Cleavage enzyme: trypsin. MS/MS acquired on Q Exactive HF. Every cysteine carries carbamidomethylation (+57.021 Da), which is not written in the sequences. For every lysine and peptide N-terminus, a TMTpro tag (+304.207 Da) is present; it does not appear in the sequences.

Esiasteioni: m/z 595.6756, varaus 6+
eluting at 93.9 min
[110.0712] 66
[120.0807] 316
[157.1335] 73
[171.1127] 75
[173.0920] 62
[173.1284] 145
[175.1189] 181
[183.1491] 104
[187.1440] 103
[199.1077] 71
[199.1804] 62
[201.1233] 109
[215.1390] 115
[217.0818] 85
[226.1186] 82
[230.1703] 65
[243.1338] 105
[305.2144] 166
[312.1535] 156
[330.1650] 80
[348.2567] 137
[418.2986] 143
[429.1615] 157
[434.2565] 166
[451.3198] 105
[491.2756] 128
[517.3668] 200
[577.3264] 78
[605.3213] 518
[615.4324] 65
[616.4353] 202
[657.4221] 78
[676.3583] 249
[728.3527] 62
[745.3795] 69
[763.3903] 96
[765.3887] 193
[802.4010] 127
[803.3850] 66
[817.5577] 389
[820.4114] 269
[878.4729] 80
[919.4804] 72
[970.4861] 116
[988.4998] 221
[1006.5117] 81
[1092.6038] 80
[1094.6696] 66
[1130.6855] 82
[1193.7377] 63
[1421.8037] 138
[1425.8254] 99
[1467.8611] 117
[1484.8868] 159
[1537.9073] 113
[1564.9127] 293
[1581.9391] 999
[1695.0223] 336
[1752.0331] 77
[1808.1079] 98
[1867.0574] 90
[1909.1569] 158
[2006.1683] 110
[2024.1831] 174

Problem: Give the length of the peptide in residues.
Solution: The peptide has 28 residues.

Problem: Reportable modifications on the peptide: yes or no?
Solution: No, none to report.

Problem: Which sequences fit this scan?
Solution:
1. EGNASGVSLLEALDTILPPTRPTDKPLR - 0.99

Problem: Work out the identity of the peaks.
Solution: 171.11 (int PT-CO), 173.13 (int SL-CO), 175.12 (y1), 187.14 (int TI-CO), 199.11 (int PT), 201.12 (int SL), 215.14 (int TI), 217.08 (int DT), 243.13 (int LE), 305.21 (whole tag), 312.15 (int LDT-H2O), 330.17 (int LDT), 434.26 (b1), 491.28 (b2), 577.33 (a3), 605.32 (b3), 676.36 (b4), 745.38 (b5-H2O), 763.39 (b5), 802.40 (b6-H2O), 803.39 (b6-NH3), 817.56 (y4), 820.41 (b6), 919.48 (b7), 988.50 (b8-H2O), 1006.51 (b8), 1130.69 (y7), 1467.86 (y10-NH3), 1484.89 (y10), 1564.91 (y11-NH3), 1581.94 (y11), 1695.02 (y12), 1808.11 (y13), 1909.16 (y14), 2006.17 (y15-H2O), 2024.18 (y15)

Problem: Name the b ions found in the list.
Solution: b1, b2, b3, b4, b5, b6, b7 and b8.

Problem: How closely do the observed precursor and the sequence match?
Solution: Theoretical m/z 595.6760; mass error -0.6 ppm.

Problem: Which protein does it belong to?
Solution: Elongation factor 1-alpha 2 (Eef1a2, P62632), residues 220 to 247; number of other genes with the same peptide: 1.

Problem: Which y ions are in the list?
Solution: y1, y4, y7, y10, y11, y12, y13, y14 and y15.